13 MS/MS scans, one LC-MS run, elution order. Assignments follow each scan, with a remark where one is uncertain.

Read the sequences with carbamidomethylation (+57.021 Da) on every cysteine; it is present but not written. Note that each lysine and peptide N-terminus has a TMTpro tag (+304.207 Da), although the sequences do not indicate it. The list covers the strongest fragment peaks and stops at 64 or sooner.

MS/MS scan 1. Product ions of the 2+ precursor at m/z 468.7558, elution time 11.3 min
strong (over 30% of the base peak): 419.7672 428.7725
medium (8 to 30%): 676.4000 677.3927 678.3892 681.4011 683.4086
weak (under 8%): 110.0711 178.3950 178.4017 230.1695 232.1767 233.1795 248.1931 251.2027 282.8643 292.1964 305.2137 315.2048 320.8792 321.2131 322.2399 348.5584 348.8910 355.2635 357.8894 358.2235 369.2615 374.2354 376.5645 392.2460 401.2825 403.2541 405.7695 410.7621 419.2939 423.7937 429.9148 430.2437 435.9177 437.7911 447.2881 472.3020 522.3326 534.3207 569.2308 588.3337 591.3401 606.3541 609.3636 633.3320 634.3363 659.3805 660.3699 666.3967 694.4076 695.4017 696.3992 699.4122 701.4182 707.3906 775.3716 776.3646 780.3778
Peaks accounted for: none
Best match: not identified

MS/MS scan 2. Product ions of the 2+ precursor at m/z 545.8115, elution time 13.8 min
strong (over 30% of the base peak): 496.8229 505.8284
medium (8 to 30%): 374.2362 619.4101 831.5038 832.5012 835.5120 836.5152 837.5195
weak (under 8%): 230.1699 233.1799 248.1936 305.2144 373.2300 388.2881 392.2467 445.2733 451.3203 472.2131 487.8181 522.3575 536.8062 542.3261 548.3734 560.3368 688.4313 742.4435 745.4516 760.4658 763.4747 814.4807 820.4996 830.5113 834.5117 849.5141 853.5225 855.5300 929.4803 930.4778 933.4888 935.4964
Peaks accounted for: none
Best match: not identified

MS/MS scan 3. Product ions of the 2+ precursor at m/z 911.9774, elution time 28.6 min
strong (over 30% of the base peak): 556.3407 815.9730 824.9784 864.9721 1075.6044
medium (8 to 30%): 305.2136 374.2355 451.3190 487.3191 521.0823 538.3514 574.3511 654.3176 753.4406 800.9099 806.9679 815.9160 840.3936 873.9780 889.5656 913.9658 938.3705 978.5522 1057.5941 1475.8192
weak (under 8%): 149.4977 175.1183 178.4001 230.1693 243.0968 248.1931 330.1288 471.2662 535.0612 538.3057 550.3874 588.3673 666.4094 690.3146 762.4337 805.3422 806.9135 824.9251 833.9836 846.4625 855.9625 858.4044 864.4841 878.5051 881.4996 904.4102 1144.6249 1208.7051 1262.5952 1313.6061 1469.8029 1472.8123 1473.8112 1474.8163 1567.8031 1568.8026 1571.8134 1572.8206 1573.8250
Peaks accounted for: none
Best match: none found

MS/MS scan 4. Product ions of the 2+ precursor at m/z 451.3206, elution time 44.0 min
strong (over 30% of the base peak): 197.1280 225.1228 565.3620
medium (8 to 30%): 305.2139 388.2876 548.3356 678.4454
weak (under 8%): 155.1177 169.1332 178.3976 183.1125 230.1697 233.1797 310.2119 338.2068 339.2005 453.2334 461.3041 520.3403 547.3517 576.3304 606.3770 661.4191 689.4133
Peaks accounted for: none
Best match: none found

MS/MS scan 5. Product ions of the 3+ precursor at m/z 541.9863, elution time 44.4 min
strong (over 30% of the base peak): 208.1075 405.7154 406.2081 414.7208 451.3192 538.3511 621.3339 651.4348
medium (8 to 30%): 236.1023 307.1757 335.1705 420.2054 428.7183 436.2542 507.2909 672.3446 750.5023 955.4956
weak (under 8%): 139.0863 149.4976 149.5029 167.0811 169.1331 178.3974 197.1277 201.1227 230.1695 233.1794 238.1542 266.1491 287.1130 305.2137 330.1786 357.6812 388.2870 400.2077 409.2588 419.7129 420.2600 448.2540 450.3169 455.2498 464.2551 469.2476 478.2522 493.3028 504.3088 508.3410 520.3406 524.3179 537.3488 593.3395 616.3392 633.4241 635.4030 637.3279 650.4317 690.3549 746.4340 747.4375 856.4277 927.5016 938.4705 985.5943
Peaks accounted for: none
Best match: none found

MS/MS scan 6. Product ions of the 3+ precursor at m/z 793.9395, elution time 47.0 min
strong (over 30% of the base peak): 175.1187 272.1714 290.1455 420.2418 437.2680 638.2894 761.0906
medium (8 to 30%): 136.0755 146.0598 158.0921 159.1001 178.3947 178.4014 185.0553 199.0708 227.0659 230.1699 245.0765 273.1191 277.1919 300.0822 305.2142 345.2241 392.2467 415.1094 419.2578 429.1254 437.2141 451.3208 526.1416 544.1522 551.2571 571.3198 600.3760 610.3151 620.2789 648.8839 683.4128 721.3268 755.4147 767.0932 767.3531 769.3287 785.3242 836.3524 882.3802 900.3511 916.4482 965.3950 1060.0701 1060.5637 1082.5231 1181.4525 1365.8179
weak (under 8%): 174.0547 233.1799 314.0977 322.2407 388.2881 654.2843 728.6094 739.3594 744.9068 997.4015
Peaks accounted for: none
Best match: not identified

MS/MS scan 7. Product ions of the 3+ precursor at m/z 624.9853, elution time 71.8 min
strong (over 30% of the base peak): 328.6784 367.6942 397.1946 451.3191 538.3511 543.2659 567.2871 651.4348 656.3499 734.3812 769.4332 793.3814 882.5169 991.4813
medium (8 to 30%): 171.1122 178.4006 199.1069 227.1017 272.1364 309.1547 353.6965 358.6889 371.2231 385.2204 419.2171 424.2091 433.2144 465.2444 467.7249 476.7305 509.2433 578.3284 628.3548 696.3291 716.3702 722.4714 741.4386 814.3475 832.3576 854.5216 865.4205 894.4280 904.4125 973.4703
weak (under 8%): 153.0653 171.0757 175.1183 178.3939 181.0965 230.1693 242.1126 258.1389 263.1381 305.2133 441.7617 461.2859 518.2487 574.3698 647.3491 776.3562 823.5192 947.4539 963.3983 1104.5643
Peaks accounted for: 451.3191 -> y1; 538.3511 -> y2; 651.4348 -> y3; 722.4714 -> y4; 823.5192 -> y5; 465.2444 -> b1; 578.3284 -> b2; 832.3576 -> b4; 963.3983 -> b5; 647.3491 -> b3-H3PO4; 734.3812 -> b4-H3PO4; 814.3475 -> b4-H2O; 865.4205 -> b5-H3PO4; 305.2133 -> tag ion
Best match: CLS(ph)SMSTALSK
Est. probability: 85%
Other candidates: CLSS(ph)MSTALSK (confidence 15%)
The peaks do not settle the modification site.
Modified residues: phosphorylation on S3; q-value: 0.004; Protein match: Isoform 3 of Myoferlin (MYOF, Q9NZM1-3)

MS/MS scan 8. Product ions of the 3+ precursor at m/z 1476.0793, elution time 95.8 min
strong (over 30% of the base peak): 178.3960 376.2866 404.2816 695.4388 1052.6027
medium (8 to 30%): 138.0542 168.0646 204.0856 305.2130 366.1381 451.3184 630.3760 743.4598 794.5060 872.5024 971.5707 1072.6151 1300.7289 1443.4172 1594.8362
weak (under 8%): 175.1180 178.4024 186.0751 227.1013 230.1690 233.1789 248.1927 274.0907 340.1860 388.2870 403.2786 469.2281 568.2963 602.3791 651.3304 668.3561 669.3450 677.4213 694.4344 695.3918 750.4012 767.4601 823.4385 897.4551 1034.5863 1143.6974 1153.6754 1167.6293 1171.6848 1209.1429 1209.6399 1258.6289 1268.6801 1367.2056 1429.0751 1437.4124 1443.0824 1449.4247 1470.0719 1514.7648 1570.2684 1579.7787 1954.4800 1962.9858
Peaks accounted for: none
Best match: no confident match

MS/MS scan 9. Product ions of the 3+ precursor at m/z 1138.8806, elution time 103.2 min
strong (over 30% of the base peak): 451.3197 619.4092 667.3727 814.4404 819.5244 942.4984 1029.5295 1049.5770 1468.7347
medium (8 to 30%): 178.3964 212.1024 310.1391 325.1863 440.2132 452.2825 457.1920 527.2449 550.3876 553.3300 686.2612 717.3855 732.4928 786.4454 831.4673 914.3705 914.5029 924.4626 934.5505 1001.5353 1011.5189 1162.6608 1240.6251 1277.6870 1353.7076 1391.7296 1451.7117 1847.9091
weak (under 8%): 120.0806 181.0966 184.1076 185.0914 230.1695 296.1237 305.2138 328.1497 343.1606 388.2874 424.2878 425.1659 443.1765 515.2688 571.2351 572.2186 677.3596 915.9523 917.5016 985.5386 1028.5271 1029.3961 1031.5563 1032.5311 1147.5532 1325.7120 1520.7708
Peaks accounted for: none
Best match: no reliable match

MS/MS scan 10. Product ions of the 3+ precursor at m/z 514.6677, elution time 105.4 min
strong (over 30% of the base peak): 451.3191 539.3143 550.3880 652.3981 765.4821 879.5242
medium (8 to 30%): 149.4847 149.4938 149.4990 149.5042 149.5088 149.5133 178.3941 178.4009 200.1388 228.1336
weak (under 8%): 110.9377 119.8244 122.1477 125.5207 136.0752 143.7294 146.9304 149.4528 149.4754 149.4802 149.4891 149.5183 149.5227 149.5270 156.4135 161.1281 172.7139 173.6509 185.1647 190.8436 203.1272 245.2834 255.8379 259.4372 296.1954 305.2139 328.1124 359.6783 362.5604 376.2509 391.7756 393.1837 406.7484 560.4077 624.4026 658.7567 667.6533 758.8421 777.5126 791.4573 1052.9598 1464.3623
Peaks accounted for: 451.3191 -> y1; 550.3880 -> y2; 777.5126 -> y4; 376.2509 -> b1; 539.3143 -> b2; 652.3981 -> b3; 765.4821 -> b4; 879.5242 -> b5; 624.4026 -> a3; 200.1388 -> int(LN-CO); 228.1336 -> int(LN); 136.0752 -> Imm-Y; 305.2139 -> tag ion
Best match: AYILNLVK
Est. probability: 98%
Other candidates: none
Modified residues: only the fixed ones; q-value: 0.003; Protein match: T-complex protein 1 subunit delta (CCT4, P50991)

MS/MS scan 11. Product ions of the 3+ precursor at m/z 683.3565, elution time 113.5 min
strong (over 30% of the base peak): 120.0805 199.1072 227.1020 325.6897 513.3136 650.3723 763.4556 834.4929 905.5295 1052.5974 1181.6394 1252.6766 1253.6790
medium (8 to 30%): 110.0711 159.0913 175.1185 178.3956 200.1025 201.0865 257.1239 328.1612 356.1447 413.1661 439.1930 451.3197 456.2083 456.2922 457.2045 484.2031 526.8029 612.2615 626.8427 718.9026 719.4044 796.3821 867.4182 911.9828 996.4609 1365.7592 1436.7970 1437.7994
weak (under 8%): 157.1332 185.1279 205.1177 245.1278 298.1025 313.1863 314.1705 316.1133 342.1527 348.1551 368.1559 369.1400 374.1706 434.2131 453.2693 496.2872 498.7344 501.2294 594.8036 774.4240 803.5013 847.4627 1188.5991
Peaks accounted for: none
Best match: not identified

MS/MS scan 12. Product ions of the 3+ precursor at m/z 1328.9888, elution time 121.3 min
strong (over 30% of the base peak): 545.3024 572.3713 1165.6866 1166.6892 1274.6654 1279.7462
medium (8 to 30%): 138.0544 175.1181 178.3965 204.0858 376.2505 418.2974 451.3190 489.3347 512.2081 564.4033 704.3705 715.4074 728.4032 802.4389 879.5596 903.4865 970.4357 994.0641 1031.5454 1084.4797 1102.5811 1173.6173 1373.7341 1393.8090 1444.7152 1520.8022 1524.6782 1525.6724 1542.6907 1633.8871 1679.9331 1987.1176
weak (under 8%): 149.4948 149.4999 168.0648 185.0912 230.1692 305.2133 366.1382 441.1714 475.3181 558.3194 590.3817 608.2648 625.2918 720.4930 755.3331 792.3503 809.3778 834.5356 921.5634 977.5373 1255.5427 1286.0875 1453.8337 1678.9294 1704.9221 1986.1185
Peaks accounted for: none
Best match: unknown

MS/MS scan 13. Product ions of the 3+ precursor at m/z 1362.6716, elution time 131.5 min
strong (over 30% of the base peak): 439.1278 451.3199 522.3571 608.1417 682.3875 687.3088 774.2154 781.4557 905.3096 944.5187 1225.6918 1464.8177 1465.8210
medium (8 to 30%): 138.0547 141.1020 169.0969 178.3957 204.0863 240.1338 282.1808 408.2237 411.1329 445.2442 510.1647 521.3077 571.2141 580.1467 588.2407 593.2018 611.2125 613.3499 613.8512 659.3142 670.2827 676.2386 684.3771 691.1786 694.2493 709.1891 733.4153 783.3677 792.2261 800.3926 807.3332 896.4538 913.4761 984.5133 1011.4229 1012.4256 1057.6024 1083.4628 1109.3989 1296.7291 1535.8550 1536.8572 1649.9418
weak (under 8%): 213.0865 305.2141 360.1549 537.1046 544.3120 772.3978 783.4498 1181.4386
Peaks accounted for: none
Best match: unidentified

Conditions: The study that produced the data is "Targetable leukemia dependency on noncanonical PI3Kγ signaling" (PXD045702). The analysed material came from Homo sapiens. Urea lysis, reduction/alkylation, LysC/trypsin digestion, TMTpro-18plex labelling, Fe-NTA phosphopeptide enrichment (mini-phos), StageTip desalting; nanoLC on Accucore C18 column, Orbitrap Fusion Lumos with FAIMSpro, high-resolution MS2. The sample: extract: phosphopeptide enrichment (Fe-NTA). The proteins were cleaved with trypsin. How were the spectra acquired? On Orbitrap Fusion Lumos, using HCD.